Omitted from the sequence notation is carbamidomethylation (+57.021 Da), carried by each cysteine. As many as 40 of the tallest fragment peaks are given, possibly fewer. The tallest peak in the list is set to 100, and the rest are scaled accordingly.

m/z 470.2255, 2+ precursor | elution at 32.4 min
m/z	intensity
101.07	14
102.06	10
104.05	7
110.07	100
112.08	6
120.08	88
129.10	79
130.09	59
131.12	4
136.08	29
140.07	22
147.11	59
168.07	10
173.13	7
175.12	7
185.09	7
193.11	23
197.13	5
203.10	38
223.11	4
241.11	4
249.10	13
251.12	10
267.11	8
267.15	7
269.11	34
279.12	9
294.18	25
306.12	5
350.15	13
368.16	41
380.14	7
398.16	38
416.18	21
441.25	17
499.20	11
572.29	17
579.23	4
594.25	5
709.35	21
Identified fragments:
y1: 147.11
y2: 294.18
y3: 441.25
y4: 572.29
y5: 709.35
b3: 368.16
b4: 499.20
y1-H2O: 129.10
y1-NH3: 130.09
b3-H2O: 350.15
a2: 203.10
int(HM-CO): 241.11
int(EH-H2O): 249.10
int(MF-CO): 251.12
int(EH): 267.11
int(HM): 269.11
int(MF): 279.12
int(HMF): 416.18
immonium E: 102.06
immonium M: 104.05
immonium H: 110.07
immonium F: 120.08
Possible peptides: {"TEHMFFK": 0.99}
Modifications: none | Bond coverage: 5 of 6 | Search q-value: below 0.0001 | Observed mass: 938.436 Da

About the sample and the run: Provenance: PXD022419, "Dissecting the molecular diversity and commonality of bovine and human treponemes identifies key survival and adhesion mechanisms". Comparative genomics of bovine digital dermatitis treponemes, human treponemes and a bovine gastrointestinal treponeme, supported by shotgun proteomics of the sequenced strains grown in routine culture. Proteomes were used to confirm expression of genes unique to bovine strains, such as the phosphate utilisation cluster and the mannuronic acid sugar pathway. Conditions of this sample: material: cell pellet. The digesting enzyme was trypsin. The mass spectrometer used for acquisition was Q Exactive.